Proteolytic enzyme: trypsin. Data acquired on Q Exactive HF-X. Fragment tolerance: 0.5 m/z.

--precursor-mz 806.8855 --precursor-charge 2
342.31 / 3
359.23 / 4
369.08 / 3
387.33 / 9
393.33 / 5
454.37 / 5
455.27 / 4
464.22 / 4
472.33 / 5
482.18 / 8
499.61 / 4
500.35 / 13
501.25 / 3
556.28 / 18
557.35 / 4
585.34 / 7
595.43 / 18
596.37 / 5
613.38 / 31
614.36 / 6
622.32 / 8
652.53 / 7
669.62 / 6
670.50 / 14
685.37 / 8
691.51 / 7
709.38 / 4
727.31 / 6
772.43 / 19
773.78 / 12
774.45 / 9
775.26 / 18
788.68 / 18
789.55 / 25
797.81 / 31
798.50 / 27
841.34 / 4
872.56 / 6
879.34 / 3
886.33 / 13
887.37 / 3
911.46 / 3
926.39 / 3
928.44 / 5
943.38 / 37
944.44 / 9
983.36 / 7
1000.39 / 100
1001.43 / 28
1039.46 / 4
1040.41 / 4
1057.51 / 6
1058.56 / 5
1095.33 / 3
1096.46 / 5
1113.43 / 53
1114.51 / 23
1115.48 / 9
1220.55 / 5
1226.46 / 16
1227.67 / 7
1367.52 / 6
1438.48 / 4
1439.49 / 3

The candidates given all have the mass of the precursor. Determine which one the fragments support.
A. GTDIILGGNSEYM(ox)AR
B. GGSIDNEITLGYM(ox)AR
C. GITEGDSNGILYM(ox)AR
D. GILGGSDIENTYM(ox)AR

A (GTDIILGGNSEYM(ox)AR). The b and y ion matches total 21 for A, 9 for B, 10 for C and 6 for D.

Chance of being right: 0.99
Peak annotations: 1000.39 -> y9+; 1113.43 -> y10+; 943.38 -> y8+; 797.81 -> parent-H2O++; 613.38 -> b6+; 1001.43 -> y9+ 13C; 1114.51 -> y10+ 13C; 772.43 -> y6+; 595.43 -> b6-H2O+; 556.28 -> y4+; 1226.46 -> y11+; 670.50 -> b7+ or y12++; 500.35 -> b5+; 886.33 -> y7+; 944.44 -> y8+ 13C; 387.33 -> b4+; 482.18 -> b5-H2O+; 685.37 -> y5+; 652.53 -> b7-H2O+; 983.36 -> y9-NH3+; 585.34 -> a6+; 1057.51 -> b11+; 727.31 -> b8+; 1367.52 -> b13+; 614.36 -> b6+ 13C; 596.37 -> b6-H2O+ 13C; 1220.55 -> b12+; 1058.56 -> b11+ 13C; 928.44 -> b10+; 393.33 -> y3+; 1096.46 -> y10-NH3+; 841.34 -> b9+; 709.38 -> b8-H2O+; 1039.46 -> b11-H2O+; 1438.48 -> b14+; 359.23 -> a4+; 501.25 -> b5+ 13C; 887.37 -> y7+ 13C; 926.39 -> y8-NH3+; 369.08 -> b4-H2O+; 911.46 -> b10-NH3+; 1439.49 -> b14+ 13C